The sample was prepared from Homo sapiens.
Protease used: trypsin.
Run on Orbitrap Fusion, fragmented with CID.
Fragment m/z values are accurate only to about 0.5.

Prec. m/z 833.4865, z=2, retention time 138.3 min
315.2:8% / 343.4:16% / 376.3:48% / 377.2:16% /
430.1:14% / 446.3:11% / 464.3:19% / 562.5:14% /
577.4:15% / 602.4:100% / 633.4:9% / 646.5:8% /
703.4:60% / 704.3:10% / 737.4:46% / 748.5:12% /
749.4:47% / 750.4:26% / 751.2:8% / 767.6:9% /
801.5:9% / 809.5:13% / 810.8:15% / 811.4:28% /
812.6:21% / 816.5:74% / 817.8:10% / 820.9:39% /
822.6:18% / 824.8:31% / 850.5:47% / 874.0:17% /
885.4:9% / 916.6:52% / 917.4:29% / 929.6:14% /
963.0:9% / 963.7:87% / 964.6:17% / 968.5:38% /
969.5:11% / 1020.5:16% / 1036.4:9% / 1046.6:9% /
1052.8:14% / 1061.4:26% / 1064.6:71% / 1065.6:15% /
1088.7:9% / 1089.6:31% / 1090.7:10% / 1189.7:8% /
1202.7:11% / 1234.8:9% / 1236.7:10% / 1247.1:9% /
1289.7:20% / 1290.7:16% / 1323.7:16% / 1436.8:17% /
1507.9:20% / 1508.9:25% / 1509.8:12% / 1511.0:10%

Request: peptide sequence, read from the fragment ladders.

Precursor m/z 833.4865, charge 2+, neutral mass 1664.958 Da.

Beginning at water plus a proton (19.018), read the y ions from the C-terminus:
y1 376.3: +357.3 = K(+229.16)
y3 602.4: +226.1 = a gap, perhaps E + P, or L/I + L/I
y4 703.4: +101.0 = T
y5 816.5: +113.1 = L/I
y6 929.6: +113.1 = L/I
y7 1089.6: +160.0 = C(+57.02)
y8 1202.7: +113.1 = L/I
y9 1289.7: +87.0 = S
From the last y ion to the intact peptide (MH+): 376.3 = F with the terminal +229.16

Reading from the N-terminal end, the b series starts at a proton (1.007):
b2 464.3: +463.3 = a gap, perhaps A + Y, or F + S, or H + P, or M(+15.99) + S, after taking off the terminal +229.16
b3 577.4: +113.1 = L/I
b4 737.4: +160.0 = C(+57.02)
b5 850.5: +113.1 = L/I
b6 963.7: +113.2 = L/I
b7 1064.6: +100.9 = T
What is left from the last b ion to MH+ less water: 583.4 = a gap that this step does not resolve

The steps fix (tmt)-FSLC(cam)LLT(226.1 Da)K(tmt), where a mass stands for residues that they leave open. Leu and Ile weigh the same, so both are written L.

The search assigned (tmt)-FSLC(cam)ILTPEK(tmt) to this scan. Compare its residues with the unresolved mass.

226.1: PE, 226.095 by calculation
The whole peptide comes to 1664.958 Da, against 1664.958 measured.

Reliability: very strong
Identified fragments: 602.4 [y3], 963.7 [b6], 816.5 [y5], 1064.6 [b7], 703.4 [y4], 376.3 [y1], 850.5 [b5], 737.4 [b4], 1089.6 [y7], 824.8 [p-H2O++], 1289.7 [y9], 464.3 [b2], 964.6 [b6 13C], 577.4 [b3], 1065.6 [b7 13C], 929.6 [y6], 446.3 [b2-H2O], 1202.7 [y8], 704.3 [y4 13C], 1090.7 [y7 13C], 1046.6 [b7-H2O]